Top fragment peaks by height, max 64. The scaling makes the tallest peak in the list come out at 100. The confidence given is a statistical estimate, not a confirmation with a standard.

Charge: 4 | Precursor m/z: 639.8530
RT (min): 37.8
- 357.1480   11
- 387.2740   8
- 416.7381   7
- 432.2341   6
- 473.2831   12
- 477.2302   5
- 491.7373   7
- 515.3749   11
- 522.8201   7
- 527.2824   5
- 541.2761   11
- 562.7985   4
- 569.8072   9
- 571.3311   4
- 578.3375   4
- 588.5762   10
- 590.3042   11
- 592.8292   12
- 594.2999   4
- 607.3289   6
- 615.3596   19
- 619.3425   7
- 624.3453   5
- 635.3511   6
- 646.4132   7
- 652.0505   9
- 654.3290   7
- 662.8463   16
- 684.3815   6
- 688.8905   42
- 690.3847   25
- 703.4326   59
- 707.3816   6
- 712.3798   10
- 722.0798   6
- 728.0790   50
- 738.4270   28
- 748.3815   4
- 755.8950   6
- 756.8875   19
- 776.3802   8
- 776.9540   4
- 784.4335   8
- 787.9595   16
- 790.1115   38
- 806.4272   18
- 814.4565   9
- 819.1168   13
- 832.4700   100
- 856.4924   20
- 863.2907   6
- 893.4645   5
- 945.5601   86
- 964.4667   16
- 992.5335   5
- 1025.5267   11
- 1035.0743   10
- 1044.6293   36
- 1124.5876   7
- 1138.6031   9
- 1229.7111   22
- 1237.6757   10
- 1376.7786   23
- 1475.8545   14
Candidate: TSWLDNKHVVFGQVIEGMKLVR
Confidence: 0.99
Not ruled out: none found
Mods: none
Formula: C116H186N32O31S
Precursor mass error: +5.7 ppm
Bond coverage: 17 of 21
Order taken from the database: N6-K7, G12-Q13, L20-R22
Ion assignments: y3 (387.27) | y7 2+ (416.74) | y8 2+ (473.28) | b8 2+ (491.74) | y4 (515.37) | y9 2+ (522.82) | b9 2+ (541.28) | y15 3+ (571.33) | y10-NH3 2+ (578.34) | y20 4+ (592.83) | y11 2+ (615.36) | parent-H2O 4+ (635.35) | y5 (646.41) | y17 3+ (652.05) | y12 2+ (688.89) | y18 3+ (690.38) | y6 (703.43) | y19 3+ (728.08) | y13 2+ (738.43) | b13-NH3 2+ (748.38) | b13 2+ (756.89) | y14 2+ (787.96) | y20 3+ (790.11) | b14 2+ (806.43) | y7-H2O (814.46) | y21 3+ (819.12) | y7 (832.47) | y15 2+ (856.49) | y8 (945.56) | b8-H2O (964.47) | y18 2+ (1035.07) | y9 (1044.63) | y11 (1229.71) | y12 (1376.78) | y13 (1475.85)

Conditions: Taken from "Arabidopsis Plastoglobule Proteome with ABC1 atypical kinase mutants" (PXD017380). Species: Arabidopsis thaliana. The study asks how loss of ABC1 atypical kinases changes the protein composition of chloroplast plastoglobules and thylakoids in Arabidopsis. Wild type and null mutants abc1k1, abc1k3 and abc1k6 were grown on soil, and plastoglobule and thylakoid proteins were separated on two gels (biological replicates). Each lane was cut into gel slices and analysed by label-free LC-MS/MS. Experimental condition: strain: Col-0; time: 2.5 weeks growth; medium: soil, 16 hour photoperiod. Proteolysis was carried out with trypsin. MS used: Q Exactive.